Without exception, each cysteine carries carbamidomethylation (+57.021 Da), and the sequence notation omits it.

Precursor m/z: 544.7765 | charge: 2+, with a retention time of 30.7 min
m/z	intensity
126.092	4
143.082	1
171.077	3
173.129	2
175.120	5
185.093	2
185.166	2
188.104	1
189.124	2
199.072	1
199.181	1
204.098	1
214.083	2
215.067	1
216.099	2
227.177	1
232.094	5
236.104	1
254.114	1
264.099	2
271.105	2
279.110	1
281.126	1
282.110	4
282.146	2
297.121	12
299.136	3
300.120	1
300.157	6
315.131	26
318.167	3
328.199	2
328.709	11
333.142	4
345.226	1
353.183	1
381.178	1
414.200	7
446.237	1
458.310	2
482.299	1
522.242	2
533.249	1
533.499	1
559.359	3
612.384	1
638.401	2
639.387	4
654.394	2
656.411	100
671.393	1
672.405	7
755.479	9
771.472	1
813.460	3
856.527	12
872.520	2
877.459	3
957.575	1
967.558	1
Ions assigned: 175.120: y1; 446.237: y4; 282.146: b2; 126.092: immonium K(ac)-NH3
Top candidate: [-17.0265]-QK[+42.0106]TM[+15.9949]IAEAR
ID confidence: 90%
Formula: C45H77N13O16S; Precursor mass error: +4.8 ppm; Share of listed intensity explained: 4%; Species: Saccharomyces cerevisiae; Measured neutral mass: 1087.538 Da

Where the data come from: Sample organism: Saccharomyces cerevisiae. The study measures how much alanine is wrongly incorporated into yeast proteins when cells express one of 57 alanine tRNAs with altered anticodons. Each strain carries a single-copy plasmid with one tRNA variant under doxycycline induction, and the proteome is analysed by LC-MS/MS to detect substitutions of the codon-specified amino acid by alanine. Recorded for this sample: material: cells; medium: medium lacking leucine and uracil. The digesting enzyme was trypsin. Peptides were fragmented with HCD and the spectra were recorded on Orbitrap Eclipse.